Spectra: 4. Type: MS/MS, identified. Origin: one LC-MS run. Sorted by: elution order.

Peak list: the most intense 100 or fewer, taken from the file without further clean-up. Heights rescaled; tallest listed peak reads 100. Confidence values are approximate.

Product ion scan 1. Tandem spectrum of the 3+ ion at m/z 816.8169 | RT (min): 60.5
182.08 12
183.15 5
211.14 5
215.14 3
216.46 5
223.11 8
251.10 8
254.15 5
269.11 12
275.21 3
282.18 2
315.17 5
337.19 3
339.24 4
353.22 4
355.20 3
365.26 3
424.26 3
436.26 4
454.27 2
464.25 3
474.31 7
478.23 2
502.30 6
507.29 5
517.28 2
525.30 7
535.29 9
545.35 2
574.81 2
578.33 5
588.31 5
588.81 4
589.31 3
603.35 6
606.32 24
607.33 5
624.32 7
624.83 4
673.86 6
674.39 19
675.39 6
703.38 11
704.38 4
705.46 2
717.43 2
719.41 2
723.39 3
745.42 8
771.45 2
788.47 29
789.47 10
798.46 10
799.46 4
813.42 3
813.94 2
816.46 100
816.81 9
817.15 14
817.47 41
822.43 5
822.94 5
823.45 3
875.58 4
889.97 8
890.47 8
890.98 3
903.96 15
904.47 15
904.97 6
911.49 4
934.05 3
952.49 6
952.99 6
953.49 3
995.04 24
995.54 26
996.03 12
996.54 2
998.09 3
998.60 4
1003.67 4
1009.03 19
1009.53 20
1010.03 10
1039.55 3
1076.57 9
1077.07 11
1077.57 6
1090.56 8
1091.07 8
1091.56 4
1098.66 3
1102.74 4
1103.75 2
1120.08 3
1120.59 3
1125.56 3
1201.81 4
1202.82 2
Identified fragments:
b3+	254.15
y2+	275.21
b4-H2O+	337.19
b4+	355.20
b5-H2O+	436.26
b5+	454.27
b11++	588.81
b11++ M+1	589.31
b12++	624.32
b12++ M+1	624.83
b13++	673.86
y6+	705.46
b14++	723.39
b16-H2O++	813.94
y8+	875.58
b9+	911.49
y17++	934.05
y18++	998.09
y9+	1003.67
b10+	1039.55
y10+	1102.74
y10+ M+1	1103.75
y11+	1201.81
y11+ M+1	1202.82
Best match: PGVTVKDVDQHAVVKAVAVFLKK (0.99)
Explained intensity: 11% | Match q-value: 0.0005

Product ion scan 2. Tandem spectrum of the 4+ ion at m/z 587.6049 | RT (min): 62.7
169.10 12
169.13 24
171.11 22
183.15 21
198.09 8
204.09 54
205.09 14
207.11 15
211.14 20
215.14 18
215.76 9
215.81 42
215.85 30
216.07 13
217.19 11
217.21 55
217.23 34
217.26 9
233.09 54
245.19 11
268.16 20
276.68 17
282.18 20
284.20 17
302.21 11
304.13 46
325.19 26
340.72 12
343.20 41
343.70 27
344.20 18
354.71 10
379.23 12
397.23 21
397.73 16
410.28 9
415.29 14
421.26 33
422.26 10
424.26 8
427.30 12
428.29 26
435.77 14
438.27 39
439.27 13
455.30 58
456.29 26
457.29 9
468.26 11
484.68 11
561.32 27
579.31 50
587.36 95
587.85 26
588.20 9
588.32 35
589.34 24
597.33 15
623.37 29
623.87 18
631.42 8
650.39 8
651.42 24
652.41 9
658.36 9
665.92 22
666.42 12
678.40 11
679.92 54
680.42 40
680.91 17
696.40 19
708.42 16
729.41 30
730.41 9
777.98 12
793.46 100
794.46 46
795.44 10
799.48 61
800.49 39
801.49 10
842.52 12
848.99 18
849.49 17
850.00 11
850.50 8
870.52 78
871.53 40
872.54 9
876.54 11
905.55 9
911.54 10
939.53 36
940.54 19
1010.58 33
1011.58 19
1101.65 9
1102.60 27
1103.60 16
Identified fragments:
b2-NH3+	169.10
y2-H2O+	211.14
b3-NH3+	268.16
b6++	276.68
b4-NH3+	325.19
y7++	397.23
y7++ M+1	397.73
int(VPVQ)	424.26
a5+	427.30
b5-NH3+	438.27
b5-NH3+ M+1	439.27
b5+	455.30
int(PVDR)	468.26
y5+	597.33
b12++	623.37
b12++ M+1	623.87
b7+	651.42
y6-H2O+	678.40
b13++	679.92
b13++ M+1	680.42
y6+	696.40
int(PVQRNI)	708.42
b15++	777.98
y7+	793.46
y7+ M+1	794.46
y15++	848.99
y15++ M+1	849.49
y15++ M+2	850.00
y15++ M+3	850.50
Best match: KGVGIPVPVQRNIPVPVDRPIP (0.90)
Explained intensity: 30% | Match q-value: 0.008

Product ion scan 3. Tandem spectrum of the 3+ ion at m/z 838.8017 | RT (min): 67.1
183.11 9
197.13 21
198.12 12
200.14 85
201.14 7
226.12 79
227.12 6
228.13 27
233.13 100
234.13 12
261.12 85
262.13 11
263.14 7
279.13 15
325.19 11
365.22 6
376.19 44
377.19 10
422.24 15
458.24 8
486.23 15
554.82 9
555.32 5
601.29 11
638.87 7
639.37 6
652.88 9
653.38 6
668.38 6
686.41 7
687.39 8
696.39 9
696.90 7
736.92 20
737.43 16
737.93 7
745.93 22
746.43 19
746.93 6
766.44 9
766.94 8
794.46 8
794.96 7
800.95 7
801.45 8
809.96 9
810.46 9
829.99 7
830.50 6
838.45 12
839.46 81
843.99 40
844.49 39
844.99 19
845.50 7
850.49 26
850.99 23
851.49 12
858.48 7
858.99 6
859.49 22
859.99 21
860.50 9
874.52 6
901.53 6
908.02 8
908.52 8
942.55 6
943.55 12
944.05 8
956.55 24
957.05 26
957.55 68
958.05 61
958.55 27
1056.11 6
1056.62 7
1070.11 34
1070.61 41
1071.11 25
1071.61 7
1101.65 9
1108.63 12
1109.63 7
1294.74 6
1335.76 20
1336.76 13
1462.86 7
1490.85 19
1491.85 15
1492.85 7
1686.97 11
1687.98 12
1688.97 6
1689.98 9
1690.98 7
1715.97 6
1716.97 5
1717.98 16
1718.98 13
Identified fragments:
a2+	200.14
a2+ M+1	201.14
b2+	228.13
y2-H2O+	261.12
y2-H2O+ M+1	262.13
y2+	279.13
b3+	325.19
y3+	376.19
y3+ M+1	377.19
int(PVPQ)	422.24
y4-H2O+	486.23
y5+	601.29
b12++	668.38
b14++	766.44
b14++ M+1	766.94
b15-H2O++	800.95
b15-NH3++	801.45
b15++	809.96
b15++ M+1	810.46
b16-H2O++	850.49
b16-H2O++ M+1	850.99
b16-H2O++ M+2	851.49
b16++	859.49
b16++ M+1	859.99
b16++ M+2	860.50
b17++	908.02
b17++ M+1	908.52
b18++	957.55
b18++ M+1	958.05
b18++ M+2	958.55
b20++	1070.11
b20++ M+1	1070.61
b20++ M+2	1071.11
b20++ M+3	1071.61
b10+	1101.65
b12+	1335.76
b12+ M+1	1336.76
a16+	1689.98
a16+ M+1	1690.98
b16+	1717.98
b16+ M+1	1718.98
Best match: NIPVPVDRPIPHPVSVPVPQPYP (0.99)
Explained intensity: 50% | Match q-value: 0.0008

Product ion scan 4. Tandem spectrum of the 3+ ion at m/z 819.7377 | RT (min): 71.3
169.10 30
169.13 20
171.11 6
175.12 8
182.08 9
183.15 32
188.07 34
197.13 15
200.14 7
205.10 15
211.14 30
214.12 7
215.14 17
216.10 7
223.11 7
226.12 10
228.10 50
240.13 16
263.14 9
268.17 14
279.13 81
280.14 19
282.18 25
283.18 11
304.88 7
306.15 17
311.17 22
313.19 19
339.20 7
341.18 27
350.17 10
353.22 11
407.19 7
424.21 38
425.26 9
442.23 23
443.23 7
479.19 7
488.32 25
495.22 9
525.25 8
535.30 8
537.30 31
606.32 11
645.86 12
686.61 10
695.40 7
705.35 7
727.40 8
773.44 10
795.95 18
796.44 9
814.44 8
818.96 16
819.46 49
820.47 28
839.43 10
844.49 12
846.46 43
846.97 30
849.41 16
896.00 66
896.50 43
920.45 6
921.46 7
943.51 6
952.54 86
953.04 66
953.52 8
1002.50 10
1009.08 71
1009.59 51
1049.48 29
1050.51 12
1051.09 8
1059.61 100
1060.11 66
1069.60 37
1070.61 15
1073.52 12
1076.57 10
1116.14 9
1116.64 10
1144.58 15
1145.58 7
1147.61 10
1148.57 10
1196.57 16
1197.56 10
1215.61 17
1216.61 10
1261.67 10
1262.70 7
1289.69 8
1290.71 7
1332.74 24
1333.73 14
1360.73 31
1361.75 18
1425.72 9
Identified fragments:
y1+	205.10
y2+	306.15
y3+	407.19
b4+	495.22
b9++	525.25
y5+	606.32
b6+	705.35
y7+	849.41
b8+	920.45
b8+ M+1	921.46
b9+	1049.48
y18++	1050.51
y10+	1148.57
b10+	1196.57
b10+ M+1	1197.56
y11+	1261.67
Best match: EDLHPLSQEFIDAINEKATTW (0.90)
Explained intensity: 9% | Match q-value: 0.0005

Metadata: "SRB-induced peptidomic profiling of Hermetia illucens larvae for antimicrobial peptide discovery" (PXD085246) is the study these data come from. Sample: Hermetia illucens. The study looks for antimicrobial peptides that black soldier fly larvae make when challenged with the sulfate-reducing bacterium Desulfovibrio vulgaris. Fifth-instar larvae injected with D. vulgaris were compared with untreated control larvae by peptidomics, and upregulated peptides were screened as antimicrobial candidates. Conditions of this sample: material: whole larvae; time: fifth-instar larvae, 24 h after challenge; treatment: untreated control; extract: 8 M urea lysate, ultrafiltration filtrate (peptides). The analysis was done without digesting the sample with a protease. The spectra come from Q Exactive HF-X, and fragmentation was by HCD.